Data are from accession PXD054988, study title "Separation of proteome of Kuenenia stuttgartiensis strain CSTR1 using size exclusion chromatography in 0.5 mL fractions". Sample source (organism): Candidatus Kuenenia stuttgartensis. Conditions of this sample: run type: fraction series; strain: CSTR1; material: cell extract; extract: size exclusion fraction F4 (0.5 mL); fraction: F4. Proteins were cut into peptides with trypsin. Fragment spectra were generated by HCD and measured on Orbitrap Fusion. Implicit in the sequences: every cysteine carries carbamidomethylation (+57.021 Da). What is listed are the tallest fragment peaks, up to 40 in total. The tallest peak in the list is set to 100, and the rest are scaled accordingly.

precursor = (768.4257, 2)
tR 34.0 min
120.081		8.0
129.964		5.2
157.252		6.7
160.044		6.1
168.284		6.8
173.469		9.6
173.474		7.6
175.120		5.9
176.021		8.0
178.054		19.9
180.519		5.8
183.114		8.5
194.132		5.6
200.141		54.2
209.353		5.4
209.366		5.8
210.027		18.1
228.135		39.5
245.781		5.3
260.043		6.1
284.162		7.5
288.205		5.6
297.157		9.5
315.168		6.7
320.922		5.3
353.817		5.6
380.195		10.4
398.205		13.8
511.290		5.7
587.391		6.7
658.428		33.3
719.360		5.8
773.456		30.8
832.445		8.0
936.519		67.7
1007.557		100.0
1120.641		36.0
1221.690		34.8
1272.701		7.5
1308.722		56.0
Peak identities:
175.120  y1
288.205  y2
587.391  y5
658.428  y6
773.456  y7
936.519  y8
1007.557  y9
1120.641  y10
1221.690  y11
1308.722  y12
228.135  b2
315.168  b3
297.157  b3-18
398.205  b4-18
511.290  b5-18
200.141  a2
Proposed peptides:
  NLSTLAYDASLVLR | 99%
PTMs: none; Monoisotopic mass: 1534.8355 Da; Error: +0.9 ppm; Bond coverage: 10 of 13; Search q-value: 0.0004